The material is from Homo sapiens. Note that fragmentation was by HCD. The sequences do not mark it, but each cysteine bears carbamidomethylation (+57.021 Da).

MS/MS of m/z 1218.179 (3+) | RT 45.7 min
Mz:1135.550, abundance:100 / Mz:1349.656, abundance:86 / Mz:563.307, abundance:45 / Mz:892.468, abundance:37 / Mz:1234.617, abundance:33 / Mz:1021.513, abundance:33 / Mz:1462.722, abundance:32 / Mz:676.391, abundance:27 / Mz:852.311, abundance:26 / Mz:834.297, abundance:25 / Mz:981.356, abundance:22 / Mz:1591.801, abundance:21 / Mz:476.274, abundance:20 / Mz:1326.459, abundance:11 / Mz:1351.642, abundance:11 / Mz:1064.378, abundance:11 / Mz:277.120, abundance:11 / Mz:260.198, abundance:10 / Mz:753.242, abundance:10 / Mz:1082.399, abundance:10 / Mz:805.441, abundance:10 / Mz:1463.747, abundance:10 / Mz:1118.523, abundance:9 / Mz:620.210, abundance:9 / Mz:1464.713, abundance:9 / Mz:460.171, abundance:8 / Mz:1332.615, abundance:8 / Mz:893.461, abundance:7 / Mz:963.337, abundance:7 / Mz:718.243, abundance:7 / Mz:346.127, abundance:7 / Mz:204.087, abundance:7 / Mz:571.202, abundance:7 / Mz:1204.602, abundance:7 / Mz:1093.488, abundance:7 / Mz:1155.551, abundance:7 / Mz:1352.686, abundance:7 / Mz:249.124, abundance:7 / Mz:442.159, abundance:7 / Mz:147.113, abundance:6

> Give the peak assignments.
y1 +K at 147.113 | y2 +I at 260.198 | y4 +SE at 476.274 | y5 +S at 563.307 | y6 +L at 676.391 | y7 +E at 805.441 | y8 +S at 892.468 | y9 +E at 1021.513 | y10 +N at 1135.550 | y11 +V at 1234.617 | y12 +D at 1349.656 | y13 +I at 1462.722 | b2 +EF at 277.120 | b6 at 753.242 | b7 +V at 852.311 | b8 +E at 981.356 | b9 +T at 1082.399 | b11 +ED at 1326.459 | y10-NH3 at 1118.523 | y12-NH3 at 1332.615 | b5-H2O at 620.210 | b7-H2O at 834.297 | b8-H2O at 963.337 | b9-H2O at 1064.378 | a2 at 249.124 | internal-TED at 346.127 | internal-EENS at 460.171

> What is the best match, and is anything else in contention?
EFMDDDVETEDFEENSEEIDVNESELSSEIK
Estimated probability: 0.99

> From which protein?
Calmegin (CLGN, O14967), residues 20 to 50.

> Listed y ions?
y1, y2, y4, y5, y6, y7, y8, y9, y10, y11, y12 and y13.